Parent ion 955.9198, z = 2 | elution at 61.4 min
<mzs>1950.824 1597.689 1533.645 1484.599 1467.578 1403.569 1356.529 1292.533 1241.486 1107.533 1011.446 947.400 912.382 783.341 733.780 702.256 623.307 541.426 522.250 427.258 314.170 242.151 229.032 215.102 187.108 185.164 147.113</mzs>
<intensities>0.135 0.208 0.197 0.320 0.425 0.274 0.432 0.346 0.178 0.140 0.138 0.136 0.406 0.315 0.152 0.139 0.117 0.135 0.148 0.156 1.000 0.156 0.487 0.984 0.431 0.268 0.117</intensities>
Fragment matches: 147.11 y1 +K, 522.25 y4 +M[Oxidation]VE, 623.31 y5 +T, 783.34 y6 +C[Carbamidomethyl], 912.38 y7 +E, 1011.45 y8 +V, 1241.49 y10 +DD, 1356.53 y11 +D, 1484.60 y12 +Q, 1597.69 y13 +I, 215.10 b2 +DV, 314.17 b3 +V, 427.26 b4 +I, 1292.53 y11-CH4SO, 1467.58 y12-NH3, 733.78 y12-H2O 2+, 187.11 a2, 947.40 precursor-NH3 2+, 242.15 internal IQ
Assignment: DVVIQDDDVEC[Carbamidomethyl]TM[Oxidation]VEK
Probability: 0.99
Molecular formula: C77H127N19O33S2
Mass error: -1.8 ppm
Bonds covered: 11 of 15
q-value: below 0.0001
Neutral mass: 1909.825 Da
Residues whose order the peaks leave open: D1-V2, M13-E15

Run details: The biological material was derived from Homo sapiens. Sample details: material: frontal cortex; clinical group: Alzheimer's disease. Digestion was done with trypsin. Data were collected with HCD fragmentation on Orbitrap Eclipse.